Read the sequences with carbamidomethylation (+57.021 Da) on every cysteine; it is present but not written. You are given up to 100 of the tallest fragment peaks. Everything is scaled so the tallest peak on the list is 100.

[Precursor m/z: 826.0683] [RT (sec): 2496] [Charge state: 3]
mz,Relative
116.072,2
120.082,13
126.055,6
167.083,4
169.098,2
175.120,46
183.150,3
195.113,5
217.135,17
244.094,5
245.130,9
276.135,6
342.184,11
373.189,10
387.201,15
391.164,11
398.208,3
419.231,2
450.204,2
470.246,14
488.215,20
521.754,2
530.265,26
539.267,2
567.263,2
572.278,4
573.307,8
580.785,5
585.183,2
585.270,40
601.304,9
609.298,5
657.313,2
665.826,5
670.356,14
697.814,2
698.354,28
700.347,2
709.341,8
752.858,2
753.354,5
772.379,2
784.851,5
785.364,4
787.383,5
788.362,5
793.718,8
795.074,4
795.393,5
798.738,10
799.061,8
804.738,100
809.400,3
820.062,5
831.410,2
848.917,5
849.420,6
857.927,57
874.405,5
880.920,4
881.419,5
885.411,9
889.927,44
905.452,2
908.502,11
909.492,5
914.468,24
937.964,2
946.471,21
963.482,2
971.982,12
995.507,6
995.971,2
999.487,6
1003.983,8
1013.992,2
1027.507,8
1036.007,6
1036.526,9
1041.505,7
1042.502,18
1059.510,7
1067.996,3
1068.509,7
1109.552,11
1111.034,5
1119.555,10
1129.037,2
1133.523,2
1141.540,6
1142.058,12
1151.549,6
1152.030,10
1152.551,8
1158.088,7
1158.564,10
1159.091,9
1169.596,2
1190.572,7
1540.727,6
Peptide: PPFQDLPLSSSM[Oxidation]TPASSSSRPDR [0.99]
Modifications: oxidation on M12
Chemical formula: C104H166N30O38S
Precursor mass error: +5.3 ppm
Intensity explained: 76%
Cleavages seen: 15 of 22
Organism: Homo sapiens
Order not fixed by the main ion series: P14-R20, P21-D22
Peak annotations: prec-CH4SO^3 at 804.738, y17-CH4SO^2 at 857.927, y1 at 175.120, y17^2 at 889.927, b5 at 585.270, b6 at 698.354, y10^2 at 530.265, y18-CH4SO^2 at 914.468, y18^2 at 946.471, int(PFQD) at 488.215, y10-NH3 at 1042.502, int(PF-CO) at 217.135, y3 at 387.201, b4 at 470.246, a6 at 670.356, imm F at 120.082, y19-CH4SO^2 at 971.982, b8 at 908.502, b3 at 342.184, y21-CH4SO^2 at 1109.552, int(FQD) at 391.164, int(PFQ) at 373.189, int(PF) at 245.130, int(PFQDL) at 601.304, y19^2 at 1003.983, b11-NH3 at 1152.551, y22^3 at 793.718, y10-H2O at 1041.505, y10 at 1059.510, y21^2 at 1141.540, y20-CH4SO^2 at 1036.007, b9 at 995.507, int(FQ) at 276.135, b22^2 at 1151.549, y7-NH3 at 787.383, prec-H2O^3 at 820.062, y17-NH3^2 at 881.419, y8-NH3 at 874.405, b2 at 195.113, b7 at 795.393, y11^2 at 580.785, int(QD) at 244.094, y15^2 at 784.851, y13-CH4SO^2 at 665.826, y17-H2O^2 at 880.920, y11-NH3^2 at 572.278, y20^2 at 1067.996, y6-NH3 at 700.347, b11 at 1169.596, y10-NH3^2 at 521.754, b5-H2O at 567.263, y13^2 at 697.814, y18-NH3^2 at 937.964, y15-CH4SO^2 at 752.858, int(PA) at 169.098

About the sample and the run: organism=Homo sapiens. For these spectra the fragmentation method was HCD.